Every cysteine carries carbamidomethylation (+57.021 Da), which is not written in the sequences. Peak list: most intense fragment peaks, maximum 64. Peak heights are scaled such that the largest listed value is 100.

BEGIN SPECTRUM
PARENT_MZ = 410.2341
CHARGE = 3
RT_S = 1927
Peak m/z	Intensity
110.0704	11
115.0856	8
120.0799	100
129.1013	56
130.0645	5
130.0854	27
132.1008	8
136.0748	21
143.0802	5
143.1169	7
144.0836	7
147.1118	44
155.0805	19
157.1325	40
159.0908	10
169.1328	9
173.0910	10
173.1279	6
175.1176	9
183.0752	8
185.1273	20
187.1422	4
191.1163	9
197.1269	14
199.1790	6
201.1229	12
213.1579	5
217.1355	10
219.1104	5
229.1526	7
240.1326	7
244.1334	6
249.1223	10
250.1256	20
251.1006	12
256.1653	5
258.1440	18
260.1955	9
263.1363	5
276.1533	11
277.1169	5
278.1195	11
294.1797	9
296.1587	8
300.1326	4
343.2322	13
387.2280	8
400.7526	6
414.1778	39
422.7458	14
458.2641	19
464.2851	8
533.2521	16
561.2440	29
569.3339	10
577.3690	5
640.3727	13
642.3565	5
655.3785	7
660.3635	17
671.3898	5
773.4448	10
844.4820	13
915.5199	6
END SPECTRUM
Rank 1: EAIAALDERLK
Est. probability: 99%
PTMs: none | Calculated monoisotopic mass: 1227.6823 Da | Bond coverage: 6 of 10 | Neutral mass: 1227.680 Da | Order taken from the database: E1-I3, D7-R9
Peak annotations:
129.10 y1-H2O
147.11 y1
130.09 y1-NH3
458.26 y8^2+
660.36 y5
422.75 y7^2+
844.48 y7
773.44 y6
173.09 a2
260.20 y2
183.08 b2-H2O
296.16 b3-H2O
387.23 y6^2+
915.52 y8
256.17 int(AIA)
642.36 y5-H2O

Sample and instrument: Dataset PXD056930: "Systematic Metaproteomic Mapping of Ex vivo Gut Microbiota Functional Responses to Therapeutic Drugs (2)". The study tests how 312 therapeutic compounds affect the metaproteomes of six ex vivo cultured human gut microbiota, looking at functional redundancy and antimicrobial resistance proteins. This deposit holds two label-free runs from the drug-screen plates. Experimental condition: organism: human gut metagenome; material: feces (ex vivo cultured gut microbiota). Cleaved with trypsin. MS instrument: Orbitrap Exploris 480 | fragmentation: HCD.